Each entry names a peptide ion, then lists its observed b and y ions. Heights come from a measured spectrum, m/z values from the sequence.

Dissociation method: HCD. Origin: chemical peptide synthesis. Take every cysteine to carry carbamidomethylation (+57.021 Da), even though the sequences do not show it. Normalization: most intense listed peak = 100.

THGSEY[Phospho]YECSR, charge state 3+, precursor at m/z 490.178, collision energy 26
175.119 <15> "y1"
211.594 <4> "y3++"
239.114 <9> "b2"
262.151 <25> "y2"
296.135 <3> "b3"
357.647 <13> "y5++"
378.123 <12> "b6++"
383.167 <7> "b4"
422.182 <81> "y3"
512.210 <39> "b5"
551.224 <76> "y4"
714.288 <38> "y5"
755.240 <100> "b6"
918.303 <27> "b7"
957.317 <3> "y6"
1047.346 <6> "b8"

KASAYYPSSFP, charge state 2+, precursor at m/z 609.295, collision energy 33
116.071 <100> "y1"
200.139 <2> "b2"
263.139 <14> "y2"
287.171 <1> "b3"
358.208 <2> "b4"
391.198 <5> "b7++"
521.272 <9> "b5"
534.256 <2> "y5"
684.335 <34> "b6"
781.388 <2> "b7"
868.420 <4> "b8"
955.452 <16> "b9"
1102.520 <10> "b10"

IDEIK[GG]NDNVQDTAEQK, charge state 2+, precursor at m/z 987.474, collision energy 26
147.113 <4> "y1"
229.118 <10> "b2"
275.171 <24> "y2"
358.161 <61> "b3"
404.214 <21> "y3"
471.245 <22> "b4"
475.251 <22> "y4"
576.299 <33> "y5"
691.326 <38> "y6"
713.383 <54> "b5"
752.355 <72> "y12++"
808.897 <40> "y13++"
819.384 <52> "y7"
827.426 <9> "b6"
873.419 <22> "y14++"
918.453 <18> "y8"
930.932 <40> "y15++"
942.453 <20> "b7"
1032.496 <34> "y9"
1056.496 <9> "b8"
1147.523 <43> "y10"
1155.564 <25> "b9"
1261.566 <100> "y11"
1283.623 <12> "b10"
1398.650 <13> "b11"
1503.703 <43> "y12"
1699.777 <7> "b14"

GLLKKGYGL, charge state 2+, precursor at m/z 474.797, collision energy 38
132.102 <38> "y1"
171.113 <46> "b2"
189.123 <37> "y2"
284.197 <5> "b3"
299.208 <2> "b6++"
333.203 <11> "y6++"
352.187 <6> "y3"
380.739 <3> "b7++"
389.745 <33> "y7++"
409.208 <2> "y4"
446.287 <7> "y8++"
537.303 <96> "y5"
540.387 <4> "b5"
597.408 <9> "b6"
665.398 <100> "y6"
760.472 <8> "b7"
778.482 <41> "y7"
817.493 <2> "b8"

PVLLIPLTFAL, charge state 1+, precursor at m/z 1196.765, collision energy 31
197.128 <24> "b2"
203.139 <3> "y2"
310.213 <83> "b3"
350.207 <2> "y3"
423.297 <100> "b4"
451.255 <4> "y4"
536.381 <23> "b5"
633.433 <8> "b6"
661.392 <40> "y6"
774.476 <4> "y7"

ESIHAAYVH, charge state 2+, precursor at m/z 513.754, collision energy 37
156.077 <100> "y1"
217.082 <5> "b2"
255.145 <10> "y2"
349.174 <18> "y6++"
418.208 <4> "y3"
467.225 <7> "b4"
489.246 <7> "y4"
538.262 <6> "b5"
560.283 <10> "y5"
609.299 <11> "b6"
697.342 <5> "y6"
772.362 <4> "b7"

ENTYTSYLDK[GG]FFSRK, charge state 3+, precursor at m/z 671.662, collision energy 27
244.093 <7> "b2"
345.140 <3> "b3"
390.246 <2> "y3"
463.764 <4> "y6++"
521.277 <4> "y7++"
537.314 <4> "y4"
577.819 <6> "y8++"
659.351 <12> "y9++"
684.383 <4> "y5"
702.867 <45> "y10++"
753.391 <100> "y11++"
834.923 <36> "y12++"
885.446 <31> "y13++"
926.521 <3> "y6"
942.468 <4> "y14++"
1041.548 <3> "y7"
1154.632 <2> "y8"

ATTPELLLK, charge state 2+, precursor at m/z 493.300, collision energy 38
147.113 <80> "y1"
173.092 <39> "b2"
260.197 <60> "y2"
356.734 <100> "y6++"
373.281 <41> "y3"
407.258 <4> "y7++"
486.365 <38> "y4"
615.408 <26> "y5"
712.460 <61> "y6"
813.508 <11> "y7"